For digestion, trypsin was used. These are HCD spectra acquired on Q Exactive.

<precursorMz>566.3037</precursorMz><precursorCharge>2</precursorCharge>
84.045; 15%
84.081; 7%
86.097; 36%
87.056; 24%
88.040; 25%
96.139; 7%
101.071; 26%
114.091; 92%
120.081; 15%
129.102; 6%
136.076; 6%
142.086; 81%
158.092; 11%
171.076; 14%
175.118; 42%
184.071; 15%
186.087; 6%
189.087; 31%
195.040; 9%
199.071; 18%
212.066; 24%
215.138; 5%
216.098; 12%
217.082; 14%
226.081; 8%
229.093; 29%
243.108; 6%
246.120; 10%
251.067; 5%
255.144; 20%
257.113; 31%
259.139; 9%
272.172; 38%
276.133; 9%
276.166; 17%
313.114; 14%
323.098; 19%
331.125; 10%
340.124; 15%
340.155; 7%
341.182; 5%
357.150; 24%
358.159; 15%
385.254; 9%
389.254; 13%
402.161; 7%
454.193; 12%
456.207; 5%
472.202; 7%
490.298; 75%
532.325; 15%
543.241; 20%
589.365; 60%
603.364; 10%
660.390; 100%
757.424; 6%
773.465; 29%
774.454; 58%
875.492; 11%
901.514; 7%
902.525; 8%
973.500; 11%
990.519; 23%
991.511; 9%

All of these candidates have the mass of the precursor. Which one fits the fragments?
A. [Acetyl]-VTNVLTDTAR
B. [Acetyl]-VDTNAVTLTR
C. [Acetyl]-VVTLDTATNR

Final answer: B, [Acetyl]-VDTNAVTLTR. Tally of matched b and y ions: 3 for A, 12 for B and 3 for C.

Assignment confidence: 0.99
Fragment matches:
* 86.097 = Imm-L/I
* 87.056 = Imm-N
* 88.040 = Imm-D
* 114.091 = a1
* 142.086 = b1
* 158.092 = y1-NH3
* 175.118 = y1
* 186.087 = int(NA)
* 189.087 = int(DT-CO)
* 199.071 = int(DT-H2O)
* 215.138 = int(TL)
* 216.098 = int(TN)
* 217.082 = int(DT)
* 257.113 = b2
* 259.139 = y2-NH3
* 276.166 = y2
* 313.114 = int(DTN-H2O)
* 331.125 = int(DTN)
* 358.159 = b3
* 389.254 = y3
* 402.161 = int(DTNA)
* 454.193 = b4-H2O
* 472.202 = b4
* 490.298 = y4
* 543.241 = b5
* 589.365 = y5
* 757.424 = y7-NH3
* 875.492 = y8
* 973.500 = y9-NH3
* 990.519 = y9